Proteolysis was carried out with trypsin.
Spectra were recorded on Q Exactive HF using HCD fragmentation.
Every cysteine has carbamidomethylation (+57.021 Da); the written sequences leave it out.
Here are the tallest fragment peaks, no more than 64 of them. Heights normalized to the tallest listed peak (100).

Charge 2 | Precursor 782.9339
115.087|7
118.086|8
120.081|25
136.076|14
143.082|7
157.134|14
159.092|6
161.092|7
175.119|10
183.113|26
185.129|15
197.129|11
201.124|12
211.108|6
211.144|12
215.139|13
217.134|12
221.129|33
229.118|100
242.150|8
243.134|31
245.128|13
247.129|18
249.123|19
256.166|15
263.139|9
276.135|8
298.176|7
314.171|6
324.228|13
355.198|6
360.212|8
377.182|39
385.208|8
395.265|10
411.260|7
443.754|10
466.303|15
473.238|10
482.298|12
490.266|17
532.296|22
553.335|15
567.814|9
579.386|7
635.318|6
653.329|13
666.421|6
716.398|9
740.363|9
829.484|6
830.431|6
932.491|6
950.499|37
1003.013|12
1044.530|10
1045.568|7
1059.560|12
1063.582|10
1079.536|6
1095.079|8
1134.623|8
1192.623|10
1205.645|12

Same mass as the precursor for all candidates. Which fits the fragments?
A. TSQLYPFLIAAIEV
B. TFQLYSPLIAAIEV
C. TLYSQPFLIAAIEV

Option B.

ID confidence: firm, 99%
Interpreted peaks:
mz,ion
229.12,y2-18
377.18,b3
950.50,b8
221.13,a2
243.13,int(IE)
120.08,imm(F)
249.12,b2
247.13,y2
490.27,b4
185.13,int(IA)
256.17,int(IAA)
466.30,int(PLIAA)
157.13,int(IA-28)
136.08,imm(Y)
324.23,int(PLI)
215.14,int(IE-28)
653.33,b5
211.14,int(PL)
1063.58,b9
473.24,b4-17
395.27,int(PLIA)
740.36,b6
118.09,y1
385.21,int(AAIE)
276.14,int(FQ)
242.15,int(QL)
360.21,y3
1134.62,b10
579.39,int(PLIAAI)
143.08,int(AA)
115.09,int(AA-28)
298.18,int(SPL)
411.26,int(SPLI)
1045.57,b9-18
932.49,b8-18
635.32,b5-18
314.17,int(AIE)